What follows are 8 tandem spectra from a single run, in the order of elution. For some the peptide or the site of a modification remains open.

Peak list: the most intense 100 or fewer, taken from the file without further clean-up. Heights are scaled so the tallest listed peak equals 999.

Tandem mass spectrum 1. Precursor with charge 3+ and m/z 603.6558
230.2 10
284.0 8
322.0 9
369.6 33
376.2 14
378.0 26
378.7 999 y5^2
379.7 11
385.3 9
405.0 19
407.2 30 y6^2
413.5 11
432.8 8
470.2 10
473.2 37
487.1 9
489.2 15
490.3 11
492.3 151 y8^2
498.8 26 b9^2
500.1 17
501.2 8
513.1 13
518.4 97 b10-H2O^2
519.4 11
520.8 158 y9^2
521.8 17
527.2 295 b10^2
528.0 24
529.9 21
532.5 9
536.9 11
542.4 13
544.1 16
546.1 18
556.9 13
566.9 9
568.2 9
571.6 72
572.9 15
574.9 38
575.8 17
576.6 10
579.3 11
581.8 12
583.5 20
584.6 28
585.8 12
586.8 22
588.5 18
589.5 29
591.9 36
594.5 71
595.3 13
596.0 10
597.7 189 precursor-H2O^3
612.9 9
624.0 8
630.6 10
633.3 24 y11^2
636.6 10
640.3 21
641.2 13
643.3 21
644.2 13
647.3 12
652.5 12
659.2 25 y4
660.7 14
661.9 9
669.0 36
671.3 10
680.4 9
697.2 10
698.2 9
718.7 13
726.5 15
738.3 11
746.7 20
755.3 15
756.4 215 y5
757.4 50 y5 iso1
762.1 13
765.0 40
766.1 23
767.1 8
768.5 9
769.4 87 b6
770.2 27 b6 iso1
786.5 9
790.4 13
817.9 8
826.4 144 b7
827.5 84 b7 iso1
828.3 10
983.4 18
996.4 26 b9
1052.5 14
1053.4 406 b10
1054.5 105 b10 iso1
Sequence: (tmt)-GP(ox)SGPQGP(ox)GGPP(ox)GP(ox)K(tmt)
ID confidence: 0.35
Next best: (tmt)-GP(ox)SGPQGP(ox)GGP(ox)P(ox)GPK(tmt) (0.25); (tmt)-GPSGP(ox)QGP(ox)GGP(ox)P(ox)GPK(tmt) (0.05); (tmt)-GPSGP(ox)QGP(ox)GGPP(ox)GP(ox)K(tmt) (0.05); another sequence or form (0.30)
Too few site-determining ions to place the modification firmly.
Observed mass: 1807.946 Da

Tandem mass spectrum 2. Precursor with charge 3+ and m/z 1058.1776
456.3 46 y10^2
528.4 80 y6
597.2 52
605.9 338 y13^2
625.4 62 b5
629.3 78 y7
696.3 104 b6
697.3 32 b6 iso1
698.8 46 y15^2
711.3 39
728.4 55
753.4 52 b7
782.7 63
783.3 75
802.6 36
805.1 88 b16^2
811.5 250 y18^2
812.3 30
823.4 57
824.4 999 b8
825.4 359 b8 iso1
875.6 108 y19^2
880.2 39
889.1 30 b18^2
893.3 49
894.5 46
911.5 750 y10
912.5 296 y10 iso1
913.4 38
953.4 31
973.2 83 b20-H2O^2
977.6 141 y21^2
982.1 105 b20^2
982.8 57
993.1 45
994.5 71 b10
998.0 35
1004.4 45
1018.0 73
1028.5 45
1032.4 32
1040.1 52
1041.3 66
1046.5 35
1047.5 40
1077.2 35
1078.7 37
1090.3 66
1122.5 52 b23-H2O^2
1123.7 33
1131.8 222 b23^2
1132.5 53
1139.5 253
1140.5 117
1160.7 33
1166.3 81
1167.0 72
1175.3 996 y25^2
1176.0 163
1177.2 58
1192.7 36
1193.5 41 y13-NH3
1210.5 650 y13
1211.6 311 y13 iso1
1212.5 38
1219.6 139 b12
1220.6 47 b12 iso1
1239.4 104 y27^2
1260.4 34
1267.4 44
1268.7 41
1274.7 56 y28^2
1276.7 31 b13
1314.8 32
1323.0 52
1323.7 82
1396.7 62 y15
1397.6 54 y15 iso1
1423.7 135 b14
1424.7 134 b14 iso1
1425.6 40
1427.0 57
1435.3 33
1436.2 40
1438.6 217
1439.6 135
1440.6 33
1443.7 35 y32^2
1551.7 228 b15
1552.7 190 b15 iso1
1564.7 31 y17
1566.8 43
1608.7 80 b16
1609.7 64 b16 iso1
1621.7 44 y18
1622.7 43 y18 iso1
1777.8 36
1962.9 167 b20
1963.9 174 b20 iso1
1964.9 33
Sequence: (tmt)-GPP(ox)GAAGAP(ox)GPQGFQGPAGEP(ox)GEPGQTGPAGAR
ID confidence: 0.65
Next best: another sequence or form (0.35)
Observed mass: 3171.511 Da

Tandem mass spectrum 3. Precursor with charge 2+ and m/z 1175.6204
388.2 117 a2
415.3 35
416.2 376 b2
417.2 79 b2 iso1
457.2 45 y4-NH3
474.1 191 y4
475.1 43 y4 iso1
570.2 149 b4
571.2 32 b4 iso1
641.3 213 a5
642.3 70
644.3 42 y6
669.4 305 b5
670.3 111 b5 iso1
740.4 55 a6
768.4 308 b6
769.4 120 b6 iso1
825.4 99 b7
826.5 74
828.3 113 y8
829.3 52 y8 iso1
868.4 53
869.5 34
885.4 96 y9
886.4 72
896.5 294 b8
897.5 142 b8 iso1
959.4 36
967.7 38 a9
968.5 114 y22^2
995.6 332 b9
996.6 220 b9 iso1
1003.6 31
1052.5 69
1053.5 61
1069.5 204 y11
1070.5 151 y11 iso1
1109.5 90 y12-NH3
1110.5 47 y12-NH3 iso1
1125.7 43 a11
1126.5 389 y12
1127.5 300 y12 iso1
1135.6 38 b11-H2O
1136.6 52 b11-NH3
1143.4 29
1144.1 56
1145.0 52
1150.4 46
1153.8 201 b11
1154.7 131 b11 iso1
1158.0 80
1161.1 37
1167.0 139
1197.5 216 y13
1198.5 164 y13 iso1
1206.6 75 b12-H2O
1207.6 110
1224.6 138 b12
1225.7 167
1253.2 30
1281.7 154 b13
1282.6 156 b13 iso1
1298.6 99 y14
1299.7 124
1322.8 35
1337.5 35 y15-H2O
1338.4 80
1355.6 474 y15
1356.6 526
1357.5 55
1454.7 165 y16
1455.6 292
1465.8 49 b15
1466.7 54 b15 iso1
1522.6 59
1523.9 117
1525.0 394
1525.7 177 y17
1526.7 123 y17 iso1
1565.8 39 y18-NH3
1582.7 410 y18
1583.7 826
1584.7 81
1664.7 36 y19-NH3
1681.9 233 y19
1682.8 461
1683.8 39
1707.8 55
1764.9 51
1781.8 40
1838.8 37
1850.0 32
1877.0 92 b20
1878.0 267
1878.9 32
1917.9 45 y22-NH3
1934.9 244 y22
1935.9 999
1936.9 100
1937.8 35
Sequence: (tmt)-GEPGVVGAVGTAGPSGPSGLP(ox)GER
ID confidence: 0.70
Next best: another sequence or form (0.30)
Observed mass: 2349.226 Da

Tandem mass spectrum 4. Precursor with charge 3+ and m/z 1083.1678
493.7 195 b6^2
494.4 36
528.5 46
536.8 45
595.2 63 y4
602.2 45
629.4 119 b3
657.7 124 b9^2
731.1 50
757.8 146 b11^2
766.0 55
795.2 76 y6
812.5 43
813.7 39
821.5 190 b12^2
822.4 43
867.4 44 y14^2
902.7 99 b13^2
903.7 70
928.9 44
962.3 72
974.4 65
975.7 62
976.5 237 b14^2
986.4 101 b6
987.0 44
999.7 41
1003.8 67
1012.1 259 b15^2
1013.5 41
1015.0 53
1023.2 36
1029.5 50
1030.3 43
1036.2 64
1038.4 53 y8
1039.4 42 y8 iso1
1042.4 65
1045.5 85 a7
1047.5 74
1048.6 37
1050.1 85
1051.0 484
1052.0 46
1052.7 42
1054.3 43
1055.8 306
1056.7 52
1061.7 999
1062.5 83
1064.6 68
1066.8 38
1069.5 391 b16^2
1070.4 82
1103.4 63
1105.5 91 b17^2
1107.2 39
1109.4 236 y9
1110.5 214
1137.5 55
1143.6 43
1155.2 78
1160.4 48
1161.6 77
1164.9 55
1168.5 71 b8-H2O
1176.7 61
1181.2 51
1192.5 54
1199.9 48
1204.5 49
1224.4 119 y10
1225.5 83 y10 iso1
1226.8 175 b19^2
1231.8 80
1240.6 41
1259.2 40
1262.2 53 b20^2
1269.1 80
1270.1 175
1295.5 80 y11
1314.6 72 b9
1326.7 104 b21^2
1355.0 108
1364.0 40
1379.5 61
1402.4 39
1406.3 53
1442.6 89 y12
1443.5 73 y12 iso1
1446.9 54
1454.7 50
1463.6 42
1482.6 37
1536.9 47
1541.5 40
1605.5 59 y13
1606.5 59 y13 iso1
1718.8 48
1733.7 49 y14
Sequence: (tmt)-RQDLEDSLQAQQYFADANEAESWM(ox)R isolated at M+1
ID confidence: 0.90
Next best: none
Elemental formula: C135[13C]4H209N38[15N]O49S; Calculated monoisotopic mass: 3245.4887 Da; Observed mass: 3246.482 Da (M+1 peak)

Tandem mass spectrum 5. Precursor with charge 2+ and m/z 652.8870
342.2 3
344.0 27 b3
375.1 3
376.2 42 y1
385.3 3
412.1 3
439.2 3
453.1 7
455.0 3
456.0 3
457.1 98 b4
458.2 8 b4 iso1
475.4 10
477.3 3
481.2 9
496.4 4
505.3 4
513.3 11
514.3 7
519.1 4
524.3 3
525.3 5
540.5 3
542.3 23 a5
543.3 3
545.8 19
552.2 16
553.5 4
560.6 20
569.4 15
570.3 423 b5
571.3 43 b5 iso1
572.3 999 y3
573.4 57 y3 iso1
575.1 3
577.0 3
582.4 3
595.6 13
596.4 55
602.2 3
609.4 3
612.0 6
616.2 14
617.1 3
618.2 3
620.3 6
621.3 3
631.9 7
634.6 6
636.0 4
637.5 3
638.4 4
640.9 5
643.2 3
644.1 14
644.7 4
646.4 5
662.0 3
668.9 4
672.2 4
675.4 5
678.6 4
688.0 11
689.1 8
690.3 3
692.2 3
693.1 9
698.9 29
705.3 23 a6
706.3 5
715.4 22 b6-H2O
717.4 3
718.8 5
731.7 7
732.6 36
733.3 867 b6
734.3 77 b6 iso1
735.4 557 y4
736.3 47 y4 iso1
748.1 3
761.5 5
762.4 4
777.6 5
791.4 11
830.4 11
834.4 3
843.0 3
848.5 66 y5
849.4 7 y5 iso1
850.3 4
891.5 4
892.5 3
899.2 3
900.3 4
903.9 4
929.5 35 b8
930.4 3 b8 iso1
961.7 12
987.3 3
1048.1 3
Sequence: DVELLYPVK(tmt)
ID confidence: 0.99
Next best: none
Elemental formula: C59[13C]4H102N11[15N]O17; Calculated monoisotopic mass: 1303.7590 Da; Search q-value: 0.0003; Observed mass: 1303.759 Da

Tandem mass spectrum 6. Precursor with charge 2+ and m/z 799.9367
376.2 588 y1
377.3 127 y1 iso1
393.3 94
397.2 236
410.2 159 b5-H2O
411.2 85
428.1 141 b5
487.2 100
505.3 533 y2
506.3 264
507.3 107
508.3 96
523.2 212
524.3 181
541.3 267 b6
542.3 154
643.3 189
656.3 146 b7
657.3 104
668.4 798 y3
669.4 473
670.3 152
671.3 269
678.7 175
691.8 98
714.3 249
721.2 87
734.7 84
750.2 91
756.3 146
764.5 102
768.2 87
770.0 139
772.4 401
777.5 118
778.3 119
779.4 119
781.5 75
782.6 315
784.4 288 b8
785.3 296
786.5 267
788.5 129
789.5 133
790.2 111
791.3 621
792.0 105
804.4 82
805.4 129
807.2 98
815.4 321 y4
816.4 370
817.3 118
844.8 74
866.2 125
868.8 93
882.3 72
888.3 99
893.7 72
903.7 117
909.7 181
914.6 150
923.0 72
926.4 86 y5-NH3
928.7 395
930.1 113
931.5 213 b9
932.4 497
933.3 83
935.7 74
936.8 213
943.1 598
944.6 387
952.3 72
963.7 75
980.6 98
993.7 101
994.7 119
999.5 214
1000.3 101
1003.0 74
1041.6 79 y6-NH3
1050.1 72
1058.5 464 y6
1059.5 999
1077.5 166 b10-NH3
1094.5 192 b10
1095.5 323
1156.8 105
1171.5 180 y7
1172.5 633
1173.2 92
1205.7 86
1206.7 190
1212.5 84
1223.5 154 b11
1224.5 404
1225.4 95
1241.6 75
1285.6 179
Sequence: TAAALLDQFYEK(tmt)
ID confidence: 0.99
Next best: none
Elemental formula: C71[13C]4H116N15[15N]O22; Calculated monoisotopic mass: 1597.8555 Da; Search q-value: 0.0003; Observed mass: 1597.859 Da

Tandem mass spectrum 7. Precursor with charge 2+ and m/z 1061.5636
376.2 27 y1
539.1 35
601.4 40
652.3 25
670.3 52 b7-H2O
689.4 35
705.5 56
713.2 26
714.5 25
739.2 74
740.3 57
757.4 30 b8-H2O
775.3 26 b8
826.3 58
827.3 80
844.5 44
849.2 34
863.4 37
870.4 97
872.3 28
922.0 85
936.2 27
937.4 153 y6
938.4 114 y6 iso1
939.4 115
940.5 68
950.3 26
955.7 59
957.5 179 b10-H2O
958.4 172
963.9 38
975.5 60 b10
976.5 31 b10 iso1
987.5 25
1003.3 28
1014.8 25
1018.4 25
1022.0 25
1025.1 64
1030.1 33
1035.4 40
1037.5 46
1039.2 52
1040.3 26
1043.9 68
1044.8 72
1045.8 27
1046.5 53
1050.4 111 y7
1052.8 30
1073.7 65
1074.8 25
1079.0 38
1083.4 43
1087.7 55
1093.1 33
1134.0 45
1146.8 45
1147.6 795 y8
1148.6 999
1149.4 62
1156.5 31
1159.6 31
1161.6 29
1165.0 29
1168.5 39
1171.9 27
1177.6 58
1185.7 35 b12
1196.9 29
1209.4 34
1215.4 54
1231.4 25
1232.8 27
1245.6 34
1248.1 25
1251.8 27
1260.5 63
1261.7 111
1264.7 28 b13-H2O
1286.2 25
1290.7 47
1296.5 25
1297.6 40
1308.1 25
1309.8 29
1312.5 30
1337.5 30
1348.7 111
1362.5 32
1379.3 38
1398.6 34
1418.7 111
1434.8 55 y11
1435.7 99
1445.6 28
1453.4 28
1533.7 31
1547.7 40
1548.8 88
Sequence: TGESTVLSSIPLPSDDFK(tmt)
ID confidence: 0.90
Next best: none
Elemental formula: C91[13C]4H153N20[15N]O33; Calculated monoisotopic mass: 2121.1044 Da; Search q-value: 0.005; Observed mass: 2121.113 Da

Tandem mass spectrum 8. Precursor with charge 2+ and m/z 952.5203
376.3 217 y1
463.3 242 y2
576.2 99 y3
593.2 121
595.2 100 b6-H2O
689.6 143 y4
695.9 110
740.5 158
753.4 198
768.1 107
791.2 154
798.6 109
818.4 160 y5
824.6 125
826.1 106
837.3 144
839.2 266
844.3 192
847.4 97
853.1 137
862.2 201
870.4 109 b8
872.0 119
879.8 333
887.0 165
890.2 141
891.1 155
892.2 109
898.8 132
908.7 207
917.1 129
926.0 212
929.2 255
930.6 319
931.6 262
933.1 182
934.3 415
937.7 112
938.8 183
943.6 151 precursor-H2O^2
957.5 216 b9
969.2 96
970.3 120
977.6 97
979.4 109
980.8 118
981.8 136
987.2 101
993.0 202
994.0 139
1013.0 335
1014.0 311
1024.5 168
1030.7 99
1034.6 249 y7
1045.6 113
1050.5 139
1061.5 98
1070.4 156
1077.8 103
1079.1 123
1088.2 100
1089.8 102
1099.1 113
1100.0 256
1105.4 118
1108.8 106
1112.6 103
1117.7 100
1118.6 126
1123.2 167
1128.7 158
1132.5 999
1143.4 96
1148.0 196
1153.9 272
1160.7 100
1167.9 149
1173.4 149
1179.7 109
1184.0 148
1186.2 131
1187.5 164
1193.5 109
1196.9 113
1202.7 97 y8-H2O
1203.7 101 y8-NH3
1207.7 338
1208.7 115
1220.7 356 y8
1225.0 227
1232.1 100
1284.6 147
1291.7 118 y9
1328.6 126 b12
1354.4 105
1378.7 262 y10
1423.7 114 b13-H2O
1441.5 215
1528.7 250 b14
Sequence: ESPLVSAWSEELISK(tmt)
ID confidence: 0.90
Next best: none
Elemental formula: C83[13C]4H139N18[15N]O28; Calculated monoisotopic mass: 1903.0141 Da; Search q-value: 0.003; Observed mass: 1903.026 Da

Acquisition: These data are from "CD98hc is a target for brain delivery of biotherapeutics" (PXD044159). The biological material was derived from Homo sapiens. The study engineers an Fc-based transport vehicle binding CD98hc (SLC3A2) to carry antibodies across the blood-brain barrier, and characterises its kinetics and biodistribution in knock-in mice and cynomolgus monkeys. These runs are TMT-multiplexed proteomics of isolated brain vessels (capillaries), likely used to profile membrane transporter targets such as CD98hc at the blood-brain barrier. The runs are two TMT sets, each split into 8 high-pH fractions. Proteins were proteolysed with trypsin. Acquisition: CID on Orbitrap Fusion. Low-resolution MS/MS; allow 0.5 m/z on fragment masses.